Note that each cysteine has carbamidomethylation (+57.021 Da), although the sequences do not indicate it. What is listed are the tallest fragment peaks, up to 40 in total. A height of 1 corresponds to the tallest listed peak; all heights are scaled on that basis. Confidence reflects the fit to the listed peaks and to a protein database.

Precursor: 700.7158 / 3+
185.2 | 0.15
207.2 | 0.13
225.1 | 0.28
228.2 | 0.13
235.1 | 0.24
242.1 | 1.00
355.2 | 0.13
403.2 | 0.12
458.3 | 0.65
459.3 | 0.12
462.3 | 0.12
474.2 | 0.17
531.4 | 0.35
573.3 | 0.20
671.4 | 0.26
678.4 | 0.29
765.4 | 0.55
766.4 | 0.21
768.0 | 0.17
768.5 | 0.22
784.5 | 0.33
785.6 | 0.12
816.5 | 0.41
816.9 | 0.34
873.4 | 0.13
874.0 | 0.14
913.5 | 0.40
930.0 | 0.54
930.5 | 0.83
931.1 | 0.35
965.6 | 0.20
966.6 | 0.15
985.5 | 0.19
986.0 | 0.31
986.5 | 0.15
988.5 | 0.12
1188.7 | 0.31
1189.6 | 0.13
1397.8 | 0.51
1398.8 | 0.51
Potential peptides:
1) LQLNPHPAGQMELNVPTLK - secure
Calculated monoisotopic mass: 2099.1197 Da
Mass error: +2.8 ppm
Explained intensity: 51%
Species: Nitrosopumilus maritimus
Assignments:
m/z 225.1: b2-NH3
m/z 235.1: b4++
m/z 242.1: b2
m/z 355.2: b3
m/z 458.3: y4
m/z 459.3: y4 isotope
m/z 671.4: y6
m/z 768.0: y14++
m/z 784.5: y7
m/z 785.6: y7 isotope
m/z 816.5: y15++
m/z 873.4: y16++
m/z 913.5: y8
m/z 930.0: y17++
m/z 985.5: y18-NH3++ or y18-H2O++
m/z 1397.8: y13
m/z 1398.8: y13 isotope

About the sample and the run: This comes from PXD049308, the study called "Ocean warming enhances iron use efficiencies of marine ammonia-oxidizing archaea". The sample was obtained from Nitrosopumilus maritimus SCM1. Experimental condition: strain: SCM1; material: whole cells; medium: trace metal clean medium with 1 mM ammonia. The digest was prepared with trypsin. Acquisition was done on Orbitrap Fusion. Fragment masses are of low resolution, good to about 0.5 m/z.